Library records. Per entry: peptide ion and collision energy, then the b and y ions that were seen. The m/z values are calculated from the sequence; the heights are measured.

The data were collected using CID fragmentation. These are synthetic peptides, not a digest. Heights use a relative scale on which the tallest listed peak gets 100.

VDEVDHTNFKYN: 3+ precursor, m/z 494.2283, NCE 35
[
(215.103,25%) = b2
(286.147,1%) = y4²⁺
(296.124,2%) = y2
(343.169,1%) = y5²⁺
(344.145,6%) = b3
(348.153,1%) = b6²⁺
(393.693,1%) = y6²⁺
(398.677,2%) = b7²⁺
(424.219,2%) = y3
(443.214,2%) = b4
(455.699,1%) = b8²⁺
(462.222,5%) = y7²⁺
(519.736,23%) = y8²⁺
(529.233,1%) = b9²⁺
(569.270,28%) = y9²⁺
(571.287,4%) = y4
(633.791,100%) = y10²⁺
(674.812,2%) = b11²⁺
(685.330,2%) = y5
(691.305,68%) = y11²⁺
(695.299,1%) = b6
(786.378,5%) = y6
(910.390,1%) = b8
(923.437,1%) = y7
(1038.464,1%) = y8
(1057.458,1%) = b9
]

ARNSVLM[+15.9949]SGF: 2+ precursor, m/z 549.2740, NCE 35
[
(166.086,26%) = y1
(223.108,13%) = y2
(228.146,5%) = b2
(310.140,40%) = y3
(321.190,1%) = b6²⁺
(342.188,4%) = b3
(394.708,6%) = b7²⁺
(429.220,22%) = b4
(438.224,10%) = b8²⁺
(457.175,96%) = y4
(466.735,78%) = b9²⁺
(513.755,5%) = y9²⁺
(528.289,80%) = b5
(570.259,54%) = y5
(641.373,69%) = b6
(669.328,7%) = y6
(756.360,3%) = y7
(788.408,100%) = b7
(870.403,7%) = y8
(875.440,19%) = b8
(932.462,27%) = b9
(1026.504,1%) = y9
]

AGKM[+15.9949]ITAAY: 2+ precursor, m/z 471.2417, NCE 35
[
(182.081,66%) = y1
(253.118,38%) = y2
(257.161,2%) = b3
(259.144,1%) = b5²⁺
(309.668,2%) = b6²⁺
(324.155,12%) = y3
(345.186,12%) = b7²⁺
(380.705,81%) = b8²⁺
(404.196,3%) = b4
(407.212,1%) = y7²⁺
(425.203,19%) = y4
(435.723,3%) = y8²⁺
(517.280,28%) = b5
(538.287,1%) = y5
(618.328,25%) = b6
(685.323,1%) = y6
(689.365,49%) = b7
(760.402,100%) = b8
(813.417,2%) = y7
(870.439,1%) = y8
]

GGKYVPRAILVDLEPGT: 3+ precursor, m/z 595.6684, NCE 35
[
(177.087,1%) = y2
(243.145,1%) = b3
(253.142,1%) = b5²⁺
(274.140,36%) = y3
(379.719,1%) = b7²⁺
(403.182,1%) = y4
(406.208,1%) = b4
(415.238,1%) = b8²⁺
(471.780,1%) = b9²⁺
(505.277,1%) = b5
(516.266,1%) = y5
(528.322,1%) = b10²⁺
(577.856,2%) = b11²⁺
(602.330,1%) = b6
(631.293,1%) = y6
(635.369,2%) = b12²⁺
(690.398,1%) = y13²⁺
(691.911,4%) = b13²⁺
(730.362,1%) = y7
(756.433,100%) = b14²⁺
(804.959,1%) = b15²⁺
(829.468,1%) = b8
(833.470,10%) = b16²⁺
(835.977,1%) = y15²⁺
(843.446,1%) = y8
(864.488,1%) = y16²⁺
(942.552,1%) = b9
(956.530,1%) = y9
(1027.567,1%) = y10
(1055.636,1%) = b10
(1154.704,1%) = b11
(1183.668,1%) = y11
(1269.731,1%) = b12
]

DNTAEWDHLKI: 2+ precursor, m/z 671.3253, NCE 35
[
(230.077,24%) = b2
(260.197,35%) = y2
(313.187,41%) = y5²⁺
(331.125,25%) = b3
(373.281,20%) = y3
(402.162,10%) = b4
(406.227,1%) = y6²⁺
(470.748,5%) = y7²⁺
(485.188,2%) = b8²⁺
(506.267,9%) = y8²⁺
(510.340,42%) = y4
(531.205,26%) = b5
(556.790,65%) = y9²⁺
(605.778,100%) = b10²⁺
(613.812,94%) = y10²⁺
(625.367,49%) = y5
(717.284,12%) = b6
(811.446,91%) = y6
(832.311,10%) = b7
(940.489,84%) = y7
(969.370,30%) = b8
(1011.526,68%) = y8
(1082.454,87%) = b9
(1112.573,25%) = y9
(1210.549,6%) = b10
(1226.616,1%) = y10
]

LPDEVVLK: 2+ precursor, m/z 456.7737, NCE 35
[
(147.113,1%) = y1
(211.144,4%) = b2
(260.197,2%) = y2
(294.192,1%) = y5²⁺
(326.171,1%) = b3
(351.705,1%) = y6²⁺
(359.265,1%) = y3
(400.232,100%) = y7²⁺
(458.334,1%) = y4
(554.282,1%) = b5
(587.376,3%) = y5
(653.350,3%) = b6
(702.403,23%) = y6
(766.435,2%) = b7
(799.456,27%) = y7
]

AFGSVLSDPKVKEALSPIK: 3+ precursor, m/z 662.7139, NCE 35
[
(219.113,5%) = b2
(260.197,1%) = y2
(276.134,3%) = b3
(279.186,1%) = y5²⁺
(314.705,1%) = y6²⁺
(357.250,3%) = y3
(363.166,3%) = b4
(379.226,1%) = y7²⁺
(443.274,2%) = y8²⁺
(444.282,15%) = y4
(462.235,5%) = b5
(492.808,2%) = y9²⁺
(551.301,1%) = b11²⁺
(557.366,10%) = y5
(575.319,6%) = b6
(605.382,70%) = y11²⁺
(615.348,3%) = b12²⁺
(628.403,4%) = y6
(662.351,1%) = b7
(662.895,1%) = y12²⁺
(679.869,2%) = b13²⁺
(706.411,33%) = y13²⁺
(715.388,2%) = b14²⁺
(757.445,7%) = y7
(762.953,73%) = y14²⁺
(771.930,2%) = b15²⁺
(777.378,11%) = b8
(812.488,28%) = y15²⁺
(815.446,2%) = b16²⁺
(856.004,15%) = y16²⁺
(863.972,1%) = b17²⁺
(874.430,1%) = b9
(884.514,100%) = y17²⁺
(920.514,8%) = b18²⁺
(958.049,4%) = y18²⁺
(984.609,2%) = y9
(1002.525,1%) = b10
(1101.594,2%) = b11
(1112.704,1%) = y10
(1209.757,3%) = y11
(1229.689,1%) = b12
(1324.783,1%) = y12
(1411.816,1%) = y13
(1524.900,1%) = y14
]

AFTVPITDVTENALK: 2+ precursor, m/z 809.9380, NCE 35
[
(219.113,1%) = b2
(260.197,1%) = y2
(320.160,7%) = b3
(331.234,1%) = y3
(387.721,1%) = y7²⁺
(419.229,9%) = b4
(445.235,2%) = y8²⁺
(445.277,2%) = y4
(516.282,1%) = b5
(552.301,1%) = y10²⁺
(574.320,2%) = y5
(600.827,24%) = y11²⁺
(629.366,1%) = b6
(650.361,7%) = y12²⁺
(675.367,4%) = y6
(700.885,3%) = y13²⁺
(730.413,1%) = b7
(774.419,3%) = y14²⁺
(774.436,3%) = y7
(845.440,1%) = b8
(889.463,6%) = y8
(944.509,1%) = b9
(990.510,9%) = y9
(1045.556,1%) = b10
(1103.594,3%) = y10
(1174.599,1%) = b11
(1200.647,100%) = y11
(1288.642,1%) = b12
(1299.715,3%) = y12
(1359.679,1%) = b13
(1400.763,2%) = y13
(1472.763,1%) = b14
]